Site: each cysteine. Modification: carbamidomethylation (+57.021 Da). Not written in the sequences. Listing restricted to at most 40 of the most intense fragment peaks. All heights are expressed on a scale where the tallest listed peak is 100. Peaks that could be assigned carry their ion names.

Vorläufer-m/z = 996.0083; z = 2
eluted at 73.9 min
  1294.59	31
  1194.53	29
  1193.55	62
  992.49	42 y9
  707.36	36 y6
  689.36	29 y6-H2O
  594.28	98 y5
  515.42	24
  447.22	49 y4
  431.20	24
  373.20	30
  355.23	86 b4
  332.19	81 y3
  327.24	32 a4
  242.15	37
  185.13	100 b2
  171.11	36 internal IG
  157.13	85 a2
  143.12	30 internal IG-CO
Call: AIIGLNDTSNGDIIFDGQK (prob. 90%)
Elemental formula: C86H139N23O31 | Precursor error: +0.7 ppm | Explained intensity: 75% | Backbone bonds with an ion: 7 of 18 | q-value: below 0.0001 | Protein match: Oligopeptide transport ATP-binding protein AmiF (amiF, P18766) | Residues: 54-72 | Protein's organism: Streptococcus pneumoniae | Measured neutral mass: 1990.002 Da | Order not fixed by the main ion series: A1-I2, I3-G4, L5-N10, G11-I13, G17-K19

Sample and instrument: Organisms in this study: Streptococcus pneumoniae TIGR4 and Streptococcus pneumoniae D39. Cell lysates of Streptococcus pneumoniae strains TIGR4, a TIGR4 prp deletion mutant and D39 were fractionated by size-exclusion chromatography to identify an unknown protease. Protein bands from SDS-PAGE of the collected fractions were excised and identified by LC-MS/MS. Recorded for this sample: strain: TIGR4; genotype: wild type; material: cell lysate; extract: size-exclusion fractions 4-5, >10 kDa, SDS-PAGE band. Protein cleavage by trypsin. The measurements were made on Q Exactive HF.